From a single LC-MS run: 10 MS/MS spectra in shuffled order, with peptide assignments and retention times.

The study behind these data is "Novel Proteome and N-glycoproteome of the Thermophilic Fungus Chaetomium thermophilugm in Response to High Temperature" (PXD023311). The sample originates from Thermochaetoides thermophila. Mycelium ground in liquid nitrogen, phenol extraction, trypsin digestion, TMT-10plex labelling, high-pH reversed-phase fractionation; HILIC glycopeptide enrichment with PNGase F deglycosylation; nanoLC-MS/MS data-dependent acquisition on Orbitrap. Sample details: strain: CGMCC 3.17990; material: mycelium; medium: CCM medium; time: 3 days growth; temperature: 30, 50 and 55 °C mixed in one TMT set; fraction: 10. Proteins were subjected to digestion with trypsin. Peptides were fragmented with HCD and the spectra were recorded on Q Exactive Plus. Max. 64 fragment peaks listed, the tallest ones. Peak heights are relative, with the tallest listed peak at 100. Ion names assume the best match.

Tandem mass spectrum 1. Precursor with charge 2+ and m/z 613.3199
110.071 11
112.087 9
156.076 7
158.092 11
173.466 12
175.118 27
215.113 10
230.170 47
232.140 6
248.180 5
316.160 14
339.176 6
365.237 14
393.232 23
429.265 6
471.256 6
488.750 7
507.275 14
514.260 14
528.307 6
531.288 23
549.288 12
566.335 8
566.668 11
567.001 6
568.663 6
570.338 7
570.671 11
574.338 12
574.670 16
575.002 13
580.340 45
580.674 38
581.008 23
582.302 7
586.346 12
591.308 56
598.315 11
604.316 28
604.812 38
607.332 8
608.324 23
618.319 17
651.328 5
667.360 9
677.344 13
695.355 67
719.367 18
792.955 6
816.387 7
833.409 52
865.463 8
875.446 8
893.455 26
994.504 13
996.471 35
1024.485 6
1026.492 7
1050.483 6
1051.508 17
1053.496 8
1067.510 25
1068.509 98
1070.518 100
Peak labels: b4 = 695.355, y8 = 833.409, intact tag = 230.170, precursor-NH3^2+ = 604.812, precursor-H2O^2+ = 604.316, y1 = 175.118, b6 = 893.455, b1 = 393.232, y5 = 531.288, b3 = 608.324, y7 = 719.367, y6 = 618.319, y5-NH3 = 514.260, b2 = 507.275, y3-NH3 = 316.160, a1 = 365.237, b7 = 994.504, b4-H2O = 677.344, y1-NH3 = 158.092, y2-NH3 = 215.113, imm. R-NH3 = 112.087, a4 = 667.360, a6 = 865.463, b6-H2O = 875.446, y8-NH3 = 816.387, y2 = 232.140
Interpretation: [TMT6plex]-YNTSPTTGR, high, 99%
Retention time: 8.7 min

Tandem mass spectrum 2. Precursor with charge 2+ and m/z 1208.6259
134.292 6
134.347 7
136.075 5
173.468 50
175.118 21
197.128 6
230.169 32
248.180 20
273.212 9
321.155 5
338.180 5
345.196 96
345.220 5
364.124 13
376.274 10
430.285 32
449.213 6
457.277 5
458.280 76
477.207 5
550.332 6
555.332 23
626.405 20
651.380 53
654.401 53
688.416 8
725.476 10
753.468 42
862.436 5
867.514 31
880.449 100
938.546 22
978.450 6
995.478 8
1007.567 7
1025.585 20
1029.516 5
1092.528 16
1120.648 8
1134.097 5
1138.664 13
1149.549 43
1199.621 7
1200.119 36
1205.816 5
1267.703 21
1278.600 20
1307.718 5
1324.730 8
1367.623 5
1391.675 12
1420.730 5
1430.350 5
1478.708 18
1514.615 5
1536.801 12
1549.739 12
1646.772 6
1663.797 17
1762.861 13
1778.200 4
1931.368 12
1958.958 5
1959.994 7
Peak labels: y8 = 880.449, b1 = 345.196, b2 = 458.280, y5 = 651.380, b4 = 654.401, y11 = 1149.549, b5 = 753.468, precursor-NH3^2+ = 1200.119, a2 = 430.285, intact tag = 230.169, b6 = 867.514, b3 = 555.332, b7 = 938.546, y1 = 175.118, b10 = 1267.703, b8 = 1025.585, a4 = 626.405, y12 = 1278.600, y14 = 1478.708, y16 = 1663.797, y10 = 1092.528, b9 = 1138.664, y17 = 1762.861, y13 = 1391.675, b13 = 1536.801, y15 = 1549.739, a5 = 725.476, y9 = 995.478, b11 = 1324.730, b9-H2O = 1120.648, b8-H2O = 1007.567, precursor-H2O^2+ = 1199.621, y9-NH3 = 978.450, y16-NH3 = 1646.772, internal-PV = 197.128, y4 = 550.332, y19 = 1958.958, imm. Y = 136.075, y2 = 338.180, y2-NH3 = 321.155, y8-H2O = 862.436
Interpretation: [TMT6plex]-DLPVVNASIEGPN[Deamidated]GGDTIVYR, high, 99%
Retention time: 27.2 min

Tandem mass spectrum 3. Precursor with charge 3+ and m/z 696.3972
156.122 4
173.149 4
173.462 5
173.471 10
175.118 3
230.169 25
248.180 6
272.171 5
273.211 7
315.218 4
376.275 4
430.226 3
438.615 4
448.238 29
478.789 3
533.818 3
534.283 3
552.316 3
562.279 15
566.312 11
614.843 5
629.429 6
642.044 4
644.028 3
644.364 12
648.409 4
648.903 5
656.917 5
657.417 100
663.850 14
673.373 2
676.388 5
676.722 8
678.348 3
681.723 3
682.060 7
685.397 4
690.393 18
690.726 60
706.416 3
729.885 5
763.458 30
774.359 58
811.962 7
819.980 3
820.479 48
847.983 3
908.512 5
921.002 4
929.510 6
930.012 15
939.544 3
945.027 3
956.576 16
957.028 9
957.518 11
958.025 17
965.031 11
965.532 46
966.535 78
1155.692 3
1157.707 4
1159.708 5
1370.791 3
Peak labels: y7^2+ = 657.417, precursor-NH3^3+ = 690.726, b4 = 774.359, y10^2+ = 820.479, y9^2+ = 763.458, b1 = 448.238, intact tag = 230.169, precursor-H2O^3+ = 690.393, y6 = 956.576, b2 = 562.279, b5^2+ = 566.312, y10-NH3^2+ = 811.962, y3 = 629.429, y2 = 272.171, b6^2+ = 614.843, y7-NH3^2+ = 648.903, b8^2+ = 729.885, b9^2+ = 908.512, y3^2+ = 315.218, y7-H2O^2+ = 648.409, y8-NH3^2+ = 706.416, y1 = 175.118, y6^2+ = 478.789, a2 = 534.283, y6-NH3 = 939.544
Interpretation: [TMT6plex]-W[Dioxidation]NPDK[TMT6plex]PTEK[TMT6plex]PR, fairly high, 90%
Retention time: 9.4 min

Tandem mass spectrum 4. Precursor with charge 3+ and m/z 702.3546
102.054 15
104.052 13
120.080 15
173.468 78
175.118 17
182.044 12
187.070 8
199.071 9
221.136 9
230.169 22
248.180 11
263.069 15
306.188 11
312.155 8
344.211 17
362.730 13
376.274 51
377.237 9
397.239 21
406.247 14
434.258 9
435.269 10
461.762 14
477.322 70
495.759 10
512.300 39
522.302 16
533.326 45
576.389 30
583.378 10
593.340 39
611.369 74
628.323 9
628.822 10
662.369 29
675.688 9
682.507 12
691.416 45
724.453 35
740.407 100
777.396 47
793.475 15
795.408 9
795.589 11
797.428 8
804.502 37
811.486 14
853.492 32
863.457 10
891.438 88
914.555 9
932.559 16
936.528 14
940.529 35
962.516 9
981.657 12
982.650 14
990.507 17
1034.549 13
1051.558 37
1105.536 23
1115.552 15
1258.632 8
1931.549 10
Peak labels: y6 = 740.407, b6 = 891.438, b5 = 777.396, b3 = 533.326, y5 = 593.340, y9-CH4SO = 1051.558, y7 = 853.492, b4 = 662.369, b8 = 1105.536, intact tag = 230.169, b7 = 990.507, y1 = 175.118, y4 = 522.302, y9 = 1115.552, imm. E = 102.054, imm. F = 120.080, y8-CH4SO = 936.528, imm. M = 104.052, y3 = 435.269, a7 = 962.516, b1 = 377.237, b2 = 434.258
Interpretation: [TMT6plex]-FGVEN[Deamidated]NVDM[Oxidation]IFASFIR, high, 98%
Retention time: 36.4 min

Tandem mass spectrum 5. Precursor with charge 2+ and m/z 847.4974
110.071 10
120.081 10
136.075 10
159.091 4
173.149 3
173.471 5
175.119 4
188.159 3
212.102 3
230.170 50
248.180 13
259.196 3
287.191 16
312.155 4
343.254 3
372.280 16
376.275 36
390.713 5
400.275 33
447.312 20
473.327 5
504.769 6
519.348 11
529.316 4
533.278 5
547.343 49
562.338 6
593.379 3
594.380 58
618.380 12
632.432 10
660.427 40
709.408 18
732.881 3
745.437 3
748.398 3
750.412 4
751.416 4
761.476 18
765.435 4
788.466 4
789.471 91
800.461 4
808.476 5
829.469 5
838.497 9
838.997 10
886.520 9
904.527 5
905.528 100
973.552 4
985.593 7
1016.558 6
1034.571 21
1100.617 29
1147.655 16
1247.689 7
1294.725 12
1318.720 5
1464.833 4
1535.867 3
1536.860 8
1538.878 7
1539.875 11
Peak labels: y6 = 905.528, b5 = 789.471, y3 = 594.380, intact tag = 230.170, b3 = 547.343, b4 = 660.427, y1 = 376.275, b2 = 400.275, b8 = 1100.617, y7 = 1034.571, y2 = 447.312, a5 = 761.476, y4 = 709.408, b1 = 287.191, a2 = 372.280, y8 = 1147.655, y9 = 1294.725, a3 = 519.348, imm. F = 120.081, precursor-H2O^2+ isotope = 838.997, a4 = 632.432, precursor-H2O^2+ = 838.497, b6 = 886.520, b7 = 985.593, b9 = 1247.689, y7-H2O = 1016.558, b10 = 1318.720, y5 = 808.476, internal-PVD = 312.155, a1 = 259.196
Interpretation: [TMT6plex]-GLFLEPVDFAK[TMT6plex], high, 99%
Retention time: 33.2 min

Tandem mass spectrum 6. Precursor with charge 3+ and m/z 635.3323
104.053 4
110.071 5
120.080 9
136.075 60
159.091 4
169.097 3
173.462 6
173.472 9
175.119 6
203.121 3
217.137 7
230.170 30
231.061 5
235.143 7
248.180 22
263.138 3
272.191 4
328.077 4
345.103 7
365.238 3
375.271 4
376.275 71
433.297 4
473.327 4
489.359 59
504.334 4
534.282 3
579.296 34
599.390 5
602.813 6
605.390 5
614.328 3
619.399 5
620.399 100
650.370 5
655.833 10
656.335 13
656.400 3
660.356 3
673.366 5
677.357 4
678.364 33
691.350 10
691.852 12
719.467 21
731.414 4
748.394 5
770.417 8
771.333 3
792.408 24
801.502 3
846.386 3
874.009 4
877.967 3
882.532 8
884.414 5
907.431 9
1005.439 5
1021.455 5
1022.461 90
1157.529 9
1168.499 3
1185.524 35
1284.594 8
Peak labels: y3 = 620.399, b7 = 1022.461, y1 = 376.275, imm. Y = 136.075, y2 = 489.359, b8 = 1185.524, b3 = 579.296, b4 = 678.364, intact tag = 230.170, b5 = 792.408, y4 = 719.467, b6 = 907.431, a8 = 1157.529, y5 = 882.532, b9 = 1284.594, internal-NN[Deamidated]D = 345.103, internal-YV-CO = 235.143, a4 = 650.370, b7-NH3 = 1005.439, internal-N[Deamidated]D = 231.061, imm. M = 104.053, b4-H2O = 660.356, internal-YV = 263.138, b8-NH3 = 1168.499, a1 = 365.238
Interpretation: [TMT6plex]-YGEVNN[Deamidated]DYVMIK[TMT6plex], fairly high, 95%
Retention time: 24.7 min

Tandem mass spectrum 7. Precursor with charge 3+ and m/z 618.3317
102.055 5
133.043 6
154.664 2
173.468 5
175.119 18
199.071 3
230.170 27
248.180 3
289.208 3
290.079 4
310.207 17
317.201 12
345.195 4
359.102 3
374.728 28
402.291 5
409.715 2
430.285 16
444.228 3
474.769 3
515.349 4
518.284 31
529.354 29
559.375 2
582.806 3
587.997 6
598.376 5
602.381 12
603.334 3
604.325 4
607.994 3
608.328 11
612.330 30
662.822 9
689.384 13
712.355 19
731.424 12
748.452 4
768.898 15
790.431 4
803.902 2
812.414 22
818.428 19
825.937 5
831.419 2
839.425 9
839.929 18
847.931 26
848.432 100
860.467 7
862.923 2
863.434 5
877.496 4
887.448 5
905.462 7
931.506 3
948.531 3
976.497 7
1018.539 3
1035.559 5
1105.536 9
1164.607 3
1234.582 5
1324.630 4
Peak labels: y7^2+ = 518.284, precursor-H2O^3+ = 612.330, b3 = 529.354, y4^2+ = 374.728, intact tag = 230.170, b5 = 818.428, y10^2+ = 712.355, y1 = 175.119, y3^2+ = 310.207, b2 = 430.285, y11^2+ = 768.898, b4 = 689.384, b1 = 317.201, y3-NH3 = 602.381, y4-NH3 = 731.424, y9^2+ = 662.822, b8 = 1105.536, b6 = 905.462, y5-NH3 = 860.467, b7 = 976.497, imm. C(cam) = 133.043, a2 = 402.291, imm. E = 102.055, b9 = 1234.582, b6-H2O = 887.448, y7 = 1035.559, a5 = 790.431, y2-NH3 = 515.349, y5 = 877.496, y4 = 748.452, y9 = 1324.630, internal-C[Carbamidomethyl]E = 290.079, y6-NH3 = 931.506, y8 = 1164.607, y7-NH3 = 1018.539, y8^2+ = 582.806, y6 = 948.531, y6^2+ = 474.769, a1 = 289.208, b11-NH3^2+ = 831.419
Interpretation: [TMT6plex]-SIVC[Carbamidomethyl]ESAEESK[TMT6plex]R, high, 99%
Retention time: 12.5 min

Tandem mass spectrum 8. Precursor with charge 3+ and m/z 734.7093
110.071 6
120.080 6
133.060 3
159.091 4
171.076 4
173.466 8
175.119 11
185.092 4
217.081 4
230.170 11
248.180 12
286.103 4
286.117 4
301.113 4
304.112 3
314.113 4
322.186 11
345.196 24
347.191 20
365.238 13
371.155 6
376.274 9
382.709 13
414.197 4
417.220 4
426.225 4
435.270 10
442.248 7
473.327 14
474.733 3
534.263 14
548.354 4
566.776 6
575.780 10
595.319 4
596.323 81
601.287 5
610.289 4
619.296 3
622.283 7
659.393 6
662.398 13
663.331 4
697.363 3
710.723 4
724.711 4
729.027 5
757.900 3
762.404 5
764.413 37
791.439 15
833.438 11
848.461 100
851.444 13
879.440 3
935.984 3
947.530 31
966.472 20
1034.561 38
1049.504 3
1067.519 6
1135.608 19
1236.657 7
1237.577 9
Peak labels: y7 = 848.461, b4 = 596.323, y9 = 1034.561, b6 = 764.413, y8 = 947.530, b1 = 345.196, b8 = 966.472, y10 = 1135.608, y6 = 791.439, y5 = 662.398, b7 = 851.444, intact tag = 230.170, y1 = 175.119, b7-H2O = 833.438, y2 = 322.186, y3 = 435.270, b11-H2O = 1237.577, y11 = 1236.657, b2 = 442.248, b9 = 1067.519, internal-PASD = 371.155, imm. F = 120.080, internal-DT = 217.081, internal-GEN = 301.113, internal-SDT-H2O = 286.103, y4 = 548.354, internal-GENI = 414.197, internal-SDT = 304.112, b9-H2O = 1049.504
Interpretation: [TMT6plex]-DPPGPASDTTSVGENIIFR, high, 99%
Retention time: 25.5 min

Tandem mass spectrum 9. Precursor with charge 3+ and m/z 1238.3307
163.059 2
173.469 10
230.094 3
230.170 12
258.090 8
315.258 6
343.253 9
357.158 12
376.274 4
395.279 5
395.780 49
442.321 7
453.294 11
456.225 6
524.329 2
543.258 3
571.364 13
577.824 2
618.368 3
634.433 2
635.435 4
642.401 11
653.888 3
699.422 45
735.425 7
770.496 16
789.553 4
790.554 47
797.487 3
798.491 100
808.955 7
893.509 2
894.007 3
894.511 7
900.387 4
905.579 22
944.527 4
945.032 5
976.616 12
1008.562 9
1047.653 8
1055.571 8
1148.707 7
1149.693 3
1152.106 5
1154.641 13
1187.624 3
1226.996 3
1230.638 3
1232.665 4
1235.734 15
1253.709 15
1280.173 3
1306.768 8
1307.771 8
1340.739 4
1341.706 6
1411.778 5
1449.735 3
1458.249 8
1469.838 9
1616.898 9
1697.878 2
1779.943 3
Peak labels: b6 = 798.491, y3^2+ = 395.780, y3 = 790.554, b5 = 699.422, y4 = 905.579, a6 = 770.496, y8 = 1235.734, b10 = 1253.709, b3 = 571.364, b9 = 1154.641, internal-VPC[Carbamidomethyl] = 357.158, y5 = 976.616, intact tag = 230.170, b4 = 642.401, y4^2+ = 453.294, y16^2+ = 1008.562, y10 = 1469.838, y11 = 1616.898, b1 = 343.253, y9 isotope = 1307.771, b8 = 1055.571, internal-PC[Carbamidomethyl] = 258.090, y9 = 1306.768, y6 = 1047.653, y25^2+ = 1458.249, y10^2+ = 735.425, y11^2+ = 808.955, b2 = 442.321, y7 = 1148.707, y13^2+ isotope = 894.511, internal-VPC[Carbamidomethyl]V = 456.225, a1 = 315.258, b12 = 1411.778, y14^2+ isotope = 945.032, b11 = 1340.739, y1 = 376.274, y14^2+ = 944.527, y8^2+ = 618.368, y21^2+ = 1230.638, y25-NH3^2+ = 1449.735, y13^2+ = 894.007, y22^2+ = 1280.173, y9^2+ = 653.888, internal-PC[Carbamidomethyl]VVS = 543.258, internal-PC[Carbamidomethyl]-CO = 230.094, b15 = 1697.878, y6^2+ = 524.329
Interpretation: [TMT6plex]-IVEAGVPC[Carbamidomethyl]VVSAGNDGATGIFYASTAAN[Deamidated]GK[TMT6plex]K[TMT6plex], high, 99%
Retention time: 28.5 min

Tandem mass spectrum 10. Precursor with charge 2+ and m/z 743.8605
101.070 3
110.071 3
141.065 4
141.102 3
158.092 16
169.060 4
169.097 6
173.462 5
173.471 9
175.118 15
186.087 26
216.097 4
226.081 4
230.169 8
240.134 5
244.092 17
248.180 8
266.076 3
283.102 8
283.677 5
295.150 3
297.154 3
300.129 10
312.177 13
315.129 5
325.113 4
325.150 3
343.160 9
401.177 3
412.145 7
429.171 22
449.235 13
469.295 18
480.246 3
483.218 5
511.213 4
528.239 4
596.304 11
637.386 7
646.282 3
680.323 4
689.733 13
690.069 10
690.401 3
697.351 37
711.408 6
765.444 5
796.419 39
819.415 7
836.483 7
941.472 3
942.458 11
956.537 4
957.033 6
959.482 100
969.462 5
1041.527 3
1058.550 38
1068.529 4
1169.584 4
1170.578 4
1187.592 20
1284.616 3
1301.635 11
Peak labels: y7 = 959.482, y6 = 796.419, y8 = 1058.550, y5 = 697.351, b2 = 186.087, b4 = 429.171, y9 = 1187.592, internal-NE = 244.092, a2 = 158.092, y1 = 175.118, y2 = 312.177, y3 = 449.235, y10 = 1301.635, y4 = 596.304, y7-NH3 = 942.458, b3 = 300.129, internal-NEV = 343.160, b3-NH3 = 283.102, b4-NH3 = 412.145, internal-ANE = 315.129, b5 = 528.239, internal-NE-CO = 216.097, internal-NE-H2O = 226.081, b5-NH3 = 511.213, y9-H2O isotope = 1170.578, y5-NH3 = 680.323, y9-H2O = 1169.584, b2-NH3 = 169.060, y2-NH3 = 295.150, y8-NH3 = 1041.527, y10-NH3 = 1284.616, y7^2+ = 480.246, imm. H = 110.071, y7-H2O = 941.472, internal-NEV-H2O = 325.150, a4 = 401.177
Interpretation: NANEVYVTFHHR, high, 99%
Retention time: 11.0 min